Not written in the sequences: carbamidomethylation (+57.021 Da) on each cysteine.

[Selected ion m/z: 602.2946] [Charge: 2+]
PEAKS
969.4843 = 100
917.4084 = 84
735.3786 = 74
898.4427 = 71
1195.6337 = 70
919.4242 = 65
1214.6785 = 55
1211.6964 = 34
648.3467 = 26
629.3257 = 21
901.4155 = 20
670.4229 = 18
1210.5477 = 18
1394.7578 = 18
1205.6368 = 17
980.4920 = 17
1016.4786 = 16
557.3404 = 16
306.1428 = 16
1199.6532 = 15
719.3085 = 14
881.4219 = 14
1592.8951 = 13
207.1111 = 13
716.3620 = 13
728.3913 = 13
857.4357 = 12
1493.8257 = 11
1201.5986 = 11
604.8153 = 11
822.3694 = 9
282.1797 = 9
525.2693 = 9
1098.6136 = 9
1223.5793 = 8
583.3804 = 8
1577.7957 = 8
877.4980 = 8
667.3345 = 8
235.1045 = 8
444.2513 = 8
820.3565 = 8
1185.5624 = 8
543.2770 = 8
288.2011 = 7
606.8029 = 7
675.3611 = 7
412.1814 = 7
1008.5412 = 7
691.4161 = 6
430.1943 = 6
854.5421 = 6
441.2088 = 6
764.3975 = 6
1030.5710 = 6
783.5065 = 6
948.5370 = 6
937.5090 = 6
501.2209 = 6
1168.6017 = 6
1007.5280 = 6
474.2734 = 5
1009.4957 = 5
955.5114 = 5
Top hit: SFAYSSCLIR 0.99
PTMs: only the fixed ones
Calculated mass: 1202.5754 Da
Explained intensity: 30%
Cleavages seen: 5 of 9
Source protein: Zinc finger protein 41 (Zfp41, Q02526)
Residues: 179-188
Interpreted peaks:
207.1111,a2
235.1045,b2
288.2011,y2
306.1428,b3
441.2088,y7-NH3(2+)
648.3467,y5
735.3786,y6
881.4219,y7-NH3
898.4427,y7
969.4843,y8

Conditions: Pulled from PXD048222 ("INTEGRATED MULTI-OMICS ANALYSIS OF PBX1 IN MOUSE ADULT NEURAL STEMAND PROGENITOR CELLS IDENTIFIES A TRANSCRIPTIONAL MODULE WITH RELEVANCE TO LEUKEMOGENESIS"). The sample is from Mus musculus. Proteolysis was carried out with trypsin. Acquisition was done on timsTOF Pro 2. Charge deconvolution was applied to those fragments whose charge was readable.